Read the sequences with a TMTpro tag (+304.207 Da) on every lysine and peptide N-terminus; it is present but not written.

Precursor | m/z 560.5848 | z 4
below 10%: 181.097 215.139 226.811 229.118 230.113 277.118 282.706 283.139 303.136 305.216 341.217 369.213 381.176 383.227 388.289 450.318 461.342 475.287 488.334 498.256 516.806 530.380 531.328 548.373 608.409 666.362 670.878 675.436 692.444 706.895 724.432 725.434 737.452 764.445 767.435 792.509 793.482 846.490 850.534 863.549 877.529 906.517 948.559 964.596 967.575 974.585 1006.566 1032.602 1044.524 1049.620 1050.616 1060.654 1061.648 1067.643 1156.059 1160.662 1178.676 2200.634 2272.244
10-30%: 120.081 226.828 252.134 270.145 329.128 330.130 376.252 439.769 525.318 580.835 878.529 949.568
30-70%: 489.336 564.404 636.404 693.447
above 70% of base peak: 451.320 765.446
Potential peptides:
- ALFELATQPTAVELK | confident
Precursor mass error: -0.9 ppm | Matched intensity: 70% | Backbone bonds with an ion: 14 of 14 | Source protein: Uncharacterized protein (Bd2456, Q6MKE2) | Protein positions: 169-183 | Order not shown by the fragments: none
Identified fragments: y1+ = 451.320, y2+ = 564.404, y2++ = 282.706, y3+ = 693.447, y4+ = 792.509, y5+ = 863.549, y6+ = 964.596, y7+ = 1061.648, y7++ = 531.328, b1+ = 376.252, b2+ = 489.336, b3+ = 636.404, b4+ = 765.446, b5+ = 878.529, b6+ = 949.568, b7+ = 1050.616, b8+ = 1178.676, y3-H2O+ = 675.436, b7-H2O+ = 1032.602, b8-H2O+ = 1160.662, a2+ = 461.342, a3+ = 608.409, a4+ = 737.452, a5+ = 850.534, int. VE = 229.118, int. TQ = 230.113, int. PTA-H2O = 252.134, int. PTA = 270.145, int. FE = 277.118, int. PTAV = 369.213, int. PTAVE = 498.256, immonium F = 120.081, whole tag = 305.216

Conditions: Species of origin: Bdellovibrio bacteriovorus HD100. Cell pellets boiled in SDS/DTT, SP3 cleanup, trypsin digestion, TMTpro 18-plex labelling with pooled reference, high-pH reversed-phase prefractionation into 9 pools, nano-LC C18 DDA on Orbitrap with HCD. Conditions of this sample: strain: HD100 and K-12 MG1655; material: cell pellet; genotype: wild type; medium: Ca/HEPES buffer. Proteolysis was carried out with trypsin. Mass spectrometer used: Orbitrap Fusion Lumos.